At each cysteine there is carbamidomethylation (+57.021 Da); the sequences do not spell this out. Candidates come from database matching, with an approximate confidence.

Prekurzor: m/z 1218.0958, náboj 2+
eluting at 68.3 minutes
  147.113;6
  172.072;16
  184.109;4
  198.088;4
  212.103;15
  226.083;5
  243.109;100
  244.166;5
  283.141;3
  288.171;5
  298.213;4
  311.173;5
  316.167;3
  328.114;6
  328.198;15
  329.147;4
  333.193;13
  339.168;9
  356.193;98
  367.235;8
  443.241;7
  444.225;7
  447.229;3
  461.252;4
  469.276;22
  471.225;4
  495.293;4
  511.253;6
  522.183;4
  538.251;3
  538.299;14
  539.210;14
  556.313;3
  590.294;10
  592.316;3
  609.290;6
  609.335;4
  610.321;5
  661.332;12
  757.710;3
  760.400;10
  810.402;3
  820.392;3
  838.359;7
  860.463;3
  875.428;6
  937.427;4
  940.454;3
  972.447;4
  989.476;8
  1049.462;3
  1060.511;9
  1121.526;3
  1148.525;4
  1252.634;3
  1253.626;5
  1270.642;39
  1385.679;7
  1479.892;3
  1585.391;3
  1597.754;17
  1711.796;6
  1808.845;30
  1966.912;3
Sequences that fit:
#1 [Carbamyl]-QALLSAPNPDDPLANDVAEQWK: firm
Calculated monoisotopic mass: 2434.1765 Da; Precursor error: +0.2 ppm; Organism: Homo sapiens; Observed mass: 2434.177 Da
Matched peaks: [(147.113, "y1"), (172.072, "b1"), (184.109, "PN-CO internal"), (212.103, "PN internal"), (226.083, "b2-NH3"), (243.109, "b2"), (283.141, "APN internal"), (298.213, "ALL internal"), (316.167, "y2-NH3"), (328.114, "PDD internal"), (328.198, "a3"), (329.147, "NDV internal"), (333.193, "y2"), (339.168, "b3-NH3"), (356.193, "b3"), (443.241, "y3-H2O"), (444.225, "y3-NH3"), (461.252, "y3"), (469.276, "b4"), (511.253, "PLAND internal"), (538.251, "PDDPL internal"), (538.299, "b5-H2O"), (539.210, "PNPDD internal"), (556.313, "b5"), (590.294, "y4"), (609.290, "PDDPLA internal"), (609.335, "b6-H2O"), (610.321, "b6-NH3"), (661.332, "y5"), (760.400, "y6"), (875.428, "y7"), (940.454, "y17++"), (972.447, "y8-NH3"), (989.476, "y8"), (1060.511, "y9"), (1148.525, "b11-NH3"), (1252.634, "y11-H2O"), (1253.626, "y11-NH3"), (1270.642, "y11"), (1385.679, "y12"), (1597.754, "y14"), (1711.796, "y15"), (1808.845, "y16"), (1966.912, "y18")]

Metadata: The sample was sourced from Homo sapiens. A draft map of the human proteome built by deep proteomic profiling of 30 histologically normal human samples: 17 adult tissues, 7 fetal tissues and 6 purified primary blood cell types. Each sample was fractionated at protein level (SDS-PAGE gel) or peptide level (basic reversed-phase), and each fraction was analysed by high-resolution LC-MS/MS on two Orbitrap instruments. Sample details: clinical group: histologically normal; time: adult; material: CD4+ T cells; extract: basic reversed-phase peptide fractionation; method: basic reversed-phase fractionation, LTQ Orbitrap Elite; fraction: 04. MS2 fragmentation method: HCD.